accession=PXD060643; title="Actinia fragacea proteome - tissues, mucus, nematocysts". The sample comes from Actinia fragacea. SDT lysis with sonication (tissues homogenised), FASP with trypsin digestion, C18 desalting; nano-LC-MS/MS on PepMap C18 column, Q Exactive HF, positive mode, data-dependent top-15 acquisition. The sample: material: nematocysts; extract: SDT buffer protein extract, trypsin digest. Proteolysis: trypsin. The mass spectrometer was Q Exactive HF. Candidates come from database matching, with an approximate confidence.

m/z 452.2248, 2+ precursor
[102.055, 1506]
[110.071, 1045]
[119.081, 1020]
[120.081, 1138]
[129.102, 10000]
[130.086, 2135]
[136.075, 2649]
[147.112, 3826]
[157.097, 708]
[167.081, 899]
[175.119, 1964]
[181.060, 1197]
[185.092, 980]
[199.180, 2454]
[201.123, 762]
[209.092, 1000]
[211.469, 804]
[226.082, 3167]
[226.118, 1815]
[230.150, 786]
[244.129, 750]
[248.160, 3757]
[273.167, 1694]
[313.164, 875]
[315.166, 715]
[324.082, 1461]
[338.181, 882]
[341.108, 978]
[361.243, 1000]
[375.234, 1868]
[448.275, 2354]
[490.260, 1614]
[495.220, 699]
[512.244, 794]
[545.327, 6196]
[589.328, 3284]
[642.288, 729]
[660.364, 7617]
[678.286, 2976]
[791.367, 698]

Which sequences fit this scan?
ENDPSLTK (prob. 99%)

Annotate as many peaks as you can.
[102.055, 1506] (a1)
[110.071, 1045] (?)
[119.081, 1020] (?)
[120.081, 1138] (?)
[129.102, 10000] (y1-H2O)
[130.086, 2135] (y1-NH3)
[136.075, 2649] (?)
[147.112, 3826] (y1)
[157.097, 708] (PS-CO internal)
[167.081, 899] (PS-H2O internal)
[175.119, 1964] (?)
[181.060, 1197] (?)
[185.092, 980] (PS internal)
[199.180, 2454] (?)
[201.123, 762] (SL internal)
[209.092, 1000] (?)
[211.469, 804] (?)
[226.082, 3167] (b2-H2O)
[226.118, 1815] (?)
[230.150, 786] (y2-H2O)
[244.129, 750] (?)
[248.160, 3757] (y2)
[273.167, 1694] (y5²⁺)
[313.164, 875] (?)
[315.166, 715] (?)
[324.082, 1461] (?)
[338.181, 882] (?)
[341.108, 978] (b3-H2O)
[361.243, 1000] (y3)
[375.234, 1868] (?)
[448.275, 2354] (y4)
[490.260, 1614] (?)
[495.220, 699] (?)
[512.244, 794] (?)
[545.327, 6196] (y5)
[589.328, 3284] (?)
[642.288, 729] (?)
[660.364, 7617] (?)
[678.286, 2976] (?)
[791.367, 698] (?)
Likely also present: DKAVDSLR (2+, m/z 452.25): y1 175.119, b2 244.129, b3 315.166, y3 375.234, y4 490.260, y5 589.328, y6 660.364